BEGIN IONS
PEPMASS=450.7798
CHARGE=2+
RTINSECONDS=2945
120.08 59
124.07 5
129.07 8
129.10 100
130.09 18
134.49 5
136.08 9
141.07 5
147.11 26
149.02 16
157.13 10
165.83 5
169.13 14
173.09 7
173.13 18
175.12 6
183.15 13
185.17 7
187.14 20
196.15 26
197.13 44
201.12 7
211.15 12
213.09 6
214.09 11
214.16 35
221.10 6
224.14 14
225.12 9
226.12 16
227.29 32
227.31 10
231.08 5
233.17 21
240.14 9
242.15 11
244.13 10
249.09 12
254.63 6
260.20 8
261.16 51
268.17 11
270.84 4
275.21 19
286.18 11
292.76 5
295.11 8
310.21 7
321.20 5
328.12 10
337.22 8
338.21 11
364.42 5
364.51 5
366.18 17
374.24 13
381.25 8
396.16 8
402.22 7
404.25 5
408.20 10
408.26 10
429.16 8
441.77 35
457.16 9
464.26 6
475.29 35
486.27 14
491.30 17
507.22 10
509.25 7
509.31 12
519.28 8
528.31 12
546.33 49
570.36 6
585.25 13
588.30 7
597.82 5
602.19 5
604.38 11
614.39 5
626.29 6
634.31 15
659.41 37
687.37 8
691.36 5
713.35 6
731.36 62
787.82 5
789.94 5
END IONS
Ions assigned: 147.11 = y1+ +K, 261.16 = y2+ +N, 374.24 = y3+ +I, 475.29 = y4+ +T, 546.33 = y5+ +A, 659.41 = y6+ +L, 242.15 = b2+ +QL, 129.10 = y1-H2O+, 130.09 = y1-NH3+, 244.13 = y2-NH3+, 528.31 = y5-H2O+, 321.20 = y6-H2O++, 224.14 = b2-H2O+, 225.12 = b2-NH3+, 337.22 = b3-H2O+, 338.21 = b3-NH3+, 408.26 = b4-H2O+, 509.31 = b5-H2O+, 214.16 = a2+, 441.77 = precursor-H2O++
Leading candidate: QLLATINK
Match probability: 99%
Alternative assignments: none
Modified residues: none | Calculated mass: 899.5440 Da | Error: +1.1 ppm | Backbone bonds with an ion: 6 of 7 | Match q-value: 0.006 | Neutral mass: 899.545 Da | Order taken from the database: Q1-L2

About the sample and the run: Sample from Arabidopsis thaliana. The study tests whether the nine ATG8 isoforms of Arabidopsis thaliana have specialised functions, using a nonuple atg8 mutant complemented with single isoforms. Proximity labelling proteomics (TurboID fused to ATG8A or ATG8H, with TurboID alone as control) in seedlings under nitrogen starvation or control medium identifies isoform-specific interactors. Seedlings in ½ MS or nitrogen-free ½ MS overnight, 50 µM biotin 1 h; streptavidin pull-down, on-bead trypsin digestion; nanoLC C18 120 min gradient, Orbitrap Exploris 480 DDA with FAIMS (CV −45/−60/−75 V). Recorded for this sample: strain: Col-0; material: seedlings, 7-day-old; extract: streptavidin pull-down of biotinylated proteins, on-bead trypsin digest. The proteins had been digested by trypsin. Mass spectrometer: Orbitrap Exploris 480. Fragmentation method: HCD.